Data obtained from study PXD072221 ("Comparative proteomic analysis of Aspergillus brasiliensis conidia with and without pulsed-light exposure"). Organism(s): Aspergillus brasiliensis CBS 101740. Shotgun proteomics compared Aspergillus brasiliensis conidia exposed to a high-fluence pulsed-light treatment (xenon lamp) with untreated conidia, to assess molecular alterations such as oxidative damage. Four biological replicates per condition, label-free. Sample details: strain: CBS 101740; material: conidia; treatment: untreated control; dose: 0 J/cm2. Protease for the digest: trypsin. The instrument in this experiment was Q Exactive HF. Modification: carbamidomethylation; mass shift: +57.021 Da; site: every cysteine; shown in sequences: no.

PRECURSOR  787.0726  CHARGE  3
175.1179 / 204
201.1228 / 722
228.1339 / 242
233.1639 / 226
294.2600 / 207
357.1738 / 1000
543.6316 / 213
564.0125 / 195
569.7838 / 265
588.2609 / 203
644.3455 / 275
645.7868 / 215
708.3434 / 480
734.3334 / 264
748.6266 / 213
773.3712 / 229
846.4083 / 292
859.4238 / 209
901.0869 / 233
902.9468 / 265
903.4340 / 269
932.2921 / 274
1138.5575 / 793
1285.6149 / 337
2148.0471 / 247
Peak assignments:
- y6, 734.3334
- y10, 1138.5575
- y10++, 569.7838
- y11 +F, 1285.6149
- y15++, 846.4083
- y16++ +L, 902.9468
- b3 +DIQ, 357.1738
- a2, 201.1228
- int(QV), 228.1339
Sequences that fit: {"DIQVVLFSATFPAHVHEYASK": "90%"}
Modified residues: none
Molecular formula: C110H163N27O31
Calculated mass: 2358.2008 Da
Error: -2.1 ppm
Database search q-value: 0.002
Source protein: RNA helicase (ASPBRDRAFT_47350, A0A1L9U831)
Location: 252-272
Organism: Aspergillus brasiliensis
Measured neutral mass: 2358.196 Da
Order taken from the database: D1-Q3, F7-T10, P12-V15, H16-K21